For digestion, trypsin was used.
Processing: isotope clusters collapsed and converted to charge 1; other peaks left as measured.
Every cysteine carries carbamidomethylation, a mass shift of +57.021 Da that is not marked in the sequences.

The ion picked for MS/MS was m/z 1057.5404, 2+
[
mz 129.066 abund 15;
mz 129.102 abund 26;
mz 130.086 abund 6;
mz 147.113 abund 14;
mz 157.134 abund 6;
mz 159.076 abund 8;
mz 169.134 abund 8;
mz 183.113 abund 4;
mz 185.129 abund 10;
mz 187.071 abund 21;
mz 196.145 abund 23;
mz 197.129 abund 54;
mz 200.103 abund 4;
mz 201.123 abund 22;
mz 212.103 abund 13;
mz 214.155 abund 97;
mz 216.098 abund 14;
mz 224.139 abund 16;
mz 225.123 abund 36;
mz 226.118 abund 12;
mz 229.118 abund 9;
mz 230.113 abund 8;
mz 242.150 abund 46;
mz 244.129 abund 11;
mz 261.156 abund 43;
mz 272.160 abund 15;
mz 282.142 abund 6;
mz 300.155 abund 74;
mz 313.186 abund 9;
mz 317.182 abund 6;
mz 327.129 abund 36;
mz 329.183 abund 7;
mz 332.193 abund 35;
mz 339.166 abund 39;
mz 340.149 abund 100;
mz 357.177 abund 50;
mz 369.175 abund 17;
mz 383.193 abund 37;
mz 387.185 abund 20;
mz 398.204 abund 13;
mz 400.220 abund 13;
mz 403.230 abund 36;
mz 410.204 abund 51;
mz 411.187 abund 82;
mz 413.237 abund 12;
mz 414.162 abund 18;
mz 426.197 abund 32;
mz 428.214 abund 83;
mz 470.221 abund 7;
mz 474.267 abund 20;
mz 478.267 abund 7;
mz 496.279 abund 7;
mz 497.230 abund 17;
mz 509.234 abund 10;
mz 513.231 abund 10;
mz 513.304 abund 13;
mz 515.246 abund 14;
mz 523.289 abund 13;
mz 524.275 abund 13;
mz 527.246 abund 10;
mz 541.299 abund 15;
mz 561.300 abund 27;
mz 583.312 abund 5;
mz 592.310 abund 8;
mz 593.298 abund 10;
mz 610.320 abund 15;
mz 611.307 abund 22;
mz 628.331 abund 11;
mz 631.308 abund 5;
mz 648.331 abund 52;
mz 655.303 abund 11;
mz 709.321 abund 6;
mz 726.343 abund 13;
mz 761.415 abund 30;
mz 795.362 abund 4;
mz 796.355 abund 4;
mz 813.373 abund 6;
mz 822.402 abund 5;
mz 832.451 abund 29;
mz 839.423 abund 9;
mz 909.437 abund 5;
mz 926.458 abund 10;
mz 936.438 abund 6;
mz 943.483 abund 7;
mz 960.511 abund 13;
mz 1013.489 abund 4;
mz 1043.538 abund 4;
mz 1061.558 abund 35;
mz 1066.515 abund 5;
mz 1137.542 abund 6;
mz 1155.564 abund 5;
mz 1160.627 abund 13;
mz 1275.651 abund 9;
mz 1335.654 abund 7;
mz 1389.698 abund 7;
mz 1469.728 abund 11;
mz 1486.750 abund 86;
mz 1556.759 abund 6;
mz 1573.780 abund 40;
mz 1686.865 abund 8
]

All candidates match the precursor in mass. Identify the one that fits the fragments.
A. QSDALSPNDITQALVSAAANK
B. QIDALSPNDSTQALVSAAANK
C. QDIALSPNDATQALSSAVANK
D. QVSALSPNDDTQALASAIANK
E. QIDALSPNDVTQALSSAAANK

Option: E; peptide: QIDALSPNDVTQALSSAAANK. How many b and y ions does each candidate match? 9 for A, 18 for B, 14 for C, 3 for D and 23 for E.

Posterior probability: 0.99
Annotated peaks: y1-H2O = 129.102 | y1-NH3 = 130.086 | y1 = 147.113 | internal AL-CO = 157.134 | internal SA = 159.076 | internal LS-H2O = 183.113 | internal AL = 185.129 | internal DA = 187.071 | internal QA = 200.103 | internal LS = 201.123 | internal PN = 212.103 | a2 = 214.155 | b2-H2O = 224.139 | b2-NH3 = 225.123 | internal ID = 229.118 | internal TQ = 230.113 | b2 = 242.150 | y2-NH3 = 244.129 | y2 = 261.156 | internal ALS = 272.160 | internal IDA = 300.155 | internal QAL = 313.186 | internal PND = 327.129 | a3 = 329.183 | y3 = 332.193 | b3-H2O = 339.166 | b3-NH3 = 340.149 | b3 = 357.177 | internal DALS = 387.185 | a4 = 400.220 | y4 = 403.230 | b4-H2O = 410.204 | b4-NH3 = 411.187 | internal IDAL = 413.237 | internal SPND = 414.162 | internal PNDV = 426.197 | b4 = 428.214 | y5 = 474.267 | a5 = 513.304 | b5-H2O = 523.289 | b5-NH3 = 524.275 | internal PNDVT = 527.246 | b5 = 541.299 | y6 = 561.300 | b6-H2O = 610.320 | b6-NH3 = 611.307 | b6 = 628.331 | y7-NH3 = 631.308 | y7 = 648.331 | internal PNDVTQ = 655.303 | y8 = 761.415 | b8-NH3 = 822.402 | y9 = 832.451 | b8 = 839.423 | b9-H2O = 936.438 | y10-NH3 = 943.483 | y10 = 960.511 | y11 = 1061.558 | b11-NH3 = 1137.542 | y12 = 1160.627 | y13 = 1275.651 | b13-H2O = 1335.654 | y14 = 1389.698 | y15-NH3 = 1469.728 | y15 = 1486.750 | y16-NH3 = 1556.759 | y16 = 1573.780 | y17 = 1686.865